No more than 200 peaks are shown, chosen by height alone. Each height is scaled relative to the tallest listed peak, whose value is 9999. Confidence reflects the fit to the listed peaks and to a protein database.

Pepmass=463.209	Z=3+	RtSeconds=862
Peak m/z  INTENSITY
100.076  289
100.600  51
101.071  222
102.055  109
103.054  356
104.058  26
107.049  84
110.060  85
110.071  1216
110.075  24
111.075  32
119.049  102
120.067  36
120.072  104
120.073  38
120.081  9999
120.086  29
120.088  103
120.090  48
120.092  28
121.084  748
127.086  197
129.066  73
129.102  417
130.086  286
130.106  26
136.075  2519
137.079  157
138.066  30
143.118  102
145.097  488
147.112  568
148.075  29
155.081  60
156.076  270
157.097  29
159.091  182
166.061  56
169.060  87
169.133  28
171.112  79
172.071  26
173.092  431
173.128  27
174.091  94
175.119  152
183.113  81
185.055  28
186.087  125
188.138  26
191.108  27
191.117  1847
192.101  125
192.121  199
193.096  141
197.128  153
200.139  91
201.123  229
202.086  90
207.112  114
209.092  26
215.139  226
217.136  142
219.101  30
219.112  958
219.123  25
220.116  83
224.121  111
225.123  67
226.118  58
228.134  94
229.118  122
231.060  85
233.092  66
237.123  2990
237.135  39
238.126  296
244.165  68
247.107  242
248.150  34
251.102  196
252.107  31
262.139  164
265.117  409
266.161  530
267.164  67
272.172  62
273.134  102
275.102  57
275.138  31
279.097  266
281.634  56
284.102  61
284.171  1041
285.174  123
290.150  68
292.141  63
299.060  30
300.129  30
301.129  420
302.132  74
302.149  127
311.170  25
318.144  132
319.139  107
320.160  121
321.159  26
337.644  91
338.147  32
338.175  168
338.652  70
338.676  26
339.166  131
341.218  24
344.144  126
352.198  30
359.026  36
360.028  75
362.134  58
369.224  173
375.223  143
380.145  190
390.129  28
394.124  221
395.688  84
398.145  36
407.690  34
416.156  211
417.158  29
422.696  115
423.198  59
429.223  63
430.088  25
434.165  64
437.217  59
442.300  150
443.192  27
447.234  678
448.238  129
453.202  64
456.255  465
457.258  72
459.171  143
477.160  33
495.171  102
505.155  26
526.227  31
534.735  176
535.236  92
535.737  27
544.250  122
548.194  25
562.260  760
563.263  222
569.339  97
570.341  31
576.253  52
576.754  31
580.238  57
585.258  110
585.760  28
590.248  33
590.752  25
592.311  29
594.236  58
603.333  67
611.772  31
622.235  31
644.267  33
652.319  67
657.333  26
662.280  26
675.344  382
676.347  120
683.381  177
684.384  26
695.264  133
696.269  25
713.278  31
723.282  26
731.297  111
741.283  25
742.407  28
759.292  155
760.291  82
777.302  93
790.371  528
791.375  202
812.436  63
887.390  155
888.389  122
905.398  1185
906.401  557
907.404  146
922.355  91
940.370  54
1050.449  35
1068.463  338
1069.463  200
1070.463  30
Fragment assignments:
- 147.112: y(1) +K
- 284.171: y(2) +H
- 447.234: y(3) +Y
- 224.121: y(3)²⁺
- 562.260: y(4) +D
- 281.634: y(4)²⁺
- 675.344: y(5) +L
- 338.175: y(5)²⁺
- 790.371: y(6) +D
- 395.688: y(6)²⁺
- 905.398: y(7) +D
- 453.202: y(7)²⁺
- 1068.463: y(8) +Y
- 534.735: y(8)²⁺
- 585.258: y(9)²⁺ +T
- 219.112: b(2) +FA
- 320.160: b(3) +T
- 713.278: b(6) +YDD
- 129.102: y(1)-H2O
- 130.086: y(1)-NH3
- 266.161: y(2)-H2O
- 429.223: y(3)-H2O
- 544.250: y(4)-H2O
- 657.333: y(5)-H2O
- 887.390: y(7)-H2O
- 1050.449: y(8)-H2O
- 576.253: y(9)-H2O²⁺
- 611.772: y(10)-H2O²⁺
- 302.149: b(3)-H2O
- 580.238: b(5)-H2O
- 695.264: b(6)-H2O
- 191.117: a(2)
- 145.097: int(AT-CO)
- 155.081: int(AT-H2O)
- 173.092: int(AT)
- 201.123: int(DL-CO)
- 229.118: int(DL)
- 231.060: int(DD)
- 237.123: int(TY-CO)
- 247.107: int(TY-H2O)
- 251.102: int(YD-CO)
- 265.117: int(TY)
- 273.134: int(YH-CO)
- 279.097: int(YD)
- 301.129: int(YH)
- 344.144: int(DDL)
- 362.134: int(TYD-H2O)
- 380.145: int(TYD)
- 394.124: int(YDD)
- 416.156: int(DYH)
- 459.171: int(DDLD)
- 495.171: int(TYDD)
- 110.071: immonium H
- 120.081: immonium F
- 136.075: immonium Y
- 111.075: immonium H 13C
- 130.106: y(1)-H2O 13C
- 137.079: immonium Y 13C
- 192.121: a(2) 13C
- 220.116: b(2) 13C
- 238.126: int(TY-CO) 13C
- 252.107: int(YD-CO) 13C
- 267.164: y(2)-H2O 13C
- 285.174: y(2) 13C
- 302.132: int(YH) 13C
- 338.676: y(5)²⁺ 13C
- 417.158: int(DYH) 13C
- 448.238: y(3) 13C
- 535.236: y(8)²⁺ 13C
- 535.737: y(8)²⁺ 13C2
- 563.263: y(4) 13C
- 576.754: y(9)-H2O²⁺ 13C
- 585.760: y(9)²⁺ 13C
- 676.347: y(5) 13C
- 696.269: b(6)-H2O 13C
- 791.375: y(6) 13C
- 888.389: y(7)-H2O 13C
- 906.401: y(7) 13C
- 907.404: y(7) 13C2
- 1069.463: y(8) 13C
- 1070.463: y(8) 13C2
Best candidate: FATYDDLDYHK
Confidence: 0.99
Mods: none
Formula: C64H86N14O21
Intensity explained: 78%
Bond coverage: 9 of 10
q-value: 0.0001
Species: Coprothermobacter proteolyticus
Measured neutral mass: 1386.605 Da
Order not shown by the fragments: F1-A2

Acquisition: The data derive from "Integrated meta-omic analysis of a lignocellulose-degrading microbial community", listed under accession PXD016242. Sample conditions: organism: SEM1b microbial consortium (Ruminiclostridium thermocellum, Coprothermobacter proteolyticus, Methanothermobacter thermautotrophicus and others); material: cells from culture; medium: spruce cellulose medium; time: 18 h. Proteolytic enzyme: trypsin. The fragmentation method was HCD, and the measurements were made on Q Exactive.